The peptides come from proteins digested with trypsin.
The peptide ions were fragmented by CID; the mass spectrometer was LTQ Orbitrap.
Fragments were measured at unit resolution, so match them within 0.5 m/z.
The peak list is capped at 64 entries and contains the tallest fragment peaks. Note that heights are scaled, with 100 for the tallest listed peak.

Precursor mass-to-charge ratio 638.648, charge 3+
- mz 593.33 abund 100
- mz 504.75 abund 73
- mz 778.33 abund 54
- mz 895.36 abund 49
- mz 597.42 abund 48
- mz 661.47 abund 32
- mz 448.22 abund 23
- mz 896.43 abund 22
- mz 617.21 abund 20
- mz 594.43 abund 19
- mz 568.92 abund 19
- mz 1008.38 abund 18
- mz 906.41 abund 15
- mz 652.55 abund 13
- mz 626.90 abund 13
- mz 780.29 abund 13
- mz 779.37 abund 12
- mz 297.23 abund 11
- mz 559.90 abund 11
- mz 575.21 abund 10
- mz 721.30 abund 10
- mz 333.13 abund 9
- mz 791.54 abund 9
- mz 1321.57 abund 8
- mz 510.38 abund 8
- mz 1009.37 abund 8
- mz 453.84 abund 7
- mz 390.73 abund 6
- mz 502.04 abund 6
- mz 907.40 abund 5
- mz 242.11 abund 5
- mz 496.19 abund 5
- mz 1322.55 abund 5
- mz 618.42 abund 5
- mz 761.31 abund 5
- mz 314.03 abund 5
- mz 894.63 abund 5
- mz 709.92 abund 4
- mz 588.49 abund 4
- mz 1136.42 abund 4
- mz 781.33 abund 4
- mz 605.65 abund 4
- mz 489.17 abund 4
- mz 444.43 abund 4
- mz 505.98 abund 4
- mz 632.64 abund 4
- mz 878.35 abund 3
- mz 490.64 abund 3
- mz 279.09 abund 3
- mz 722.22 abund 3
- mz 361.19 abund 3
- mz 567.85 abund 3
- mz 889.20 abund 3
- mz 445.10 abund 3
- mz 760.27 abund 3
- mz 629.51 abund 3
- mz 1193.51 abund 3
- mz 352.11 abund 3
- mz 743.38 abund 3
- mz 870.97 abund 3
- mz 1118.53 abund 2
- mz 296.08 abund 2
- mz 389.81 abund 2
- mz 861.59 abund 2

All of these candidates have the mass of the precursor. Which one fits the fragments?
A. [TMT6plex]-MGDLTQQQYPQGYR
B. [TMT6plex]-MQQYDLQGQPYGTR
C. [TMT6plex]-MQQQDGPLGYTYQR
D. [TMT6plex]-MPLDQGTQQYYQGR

B, sequence [TMT6plex]-MQQYDLQGQPYGTR.

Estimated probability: 99%
Matched peaks: 297.23 [y5++] | 333.13 [y3+] | 361.19 [b1+] | 389.81 [y7++] | 448.22 [b5++] | 453.84 [y8++] | 489.17 [b2+] | 496.19 [y4+] | 504.75 [b6++] | 510.38 [y9++] | 559.90 [b7-H2O++] | 567.85 [y10++] | 568.92 [b7++] | 575.21 [y5-H2O+] | 593.33 [y5+] | 594.43 [y5+ iso1] | 597.42 [b8++] | 617.21 [b3+] | 652.55 [b9-H2O++] | 661.47 [b9++] | 709.92 [b10++] | 721.30 [y6+] | 722.22 [y6+ iso1] | 760.27 [y7-H2O+] | 761.31 [y7-NH3+] | 778.33 [y7+] | 779.37 [y7+ iso1] | 780.29 [b4+] | 781.33 [b4+ iso1] | 791.54 [b11++] | 878.35 [b5-NH3+] | 895.36 [b5+] | 896.43 [b5+ iso1] | 906.41 [y8+] | 907.40 [y8+ iso1] | 1008.38 [b6+] | 1009.37 [b6+ iso1] | 1118.53 [b7-H2O+] | 1136.42 [b7+] | 1193.51 [b8+] | 1321.57 [b9+] | 1322.55 [b9+ iso1]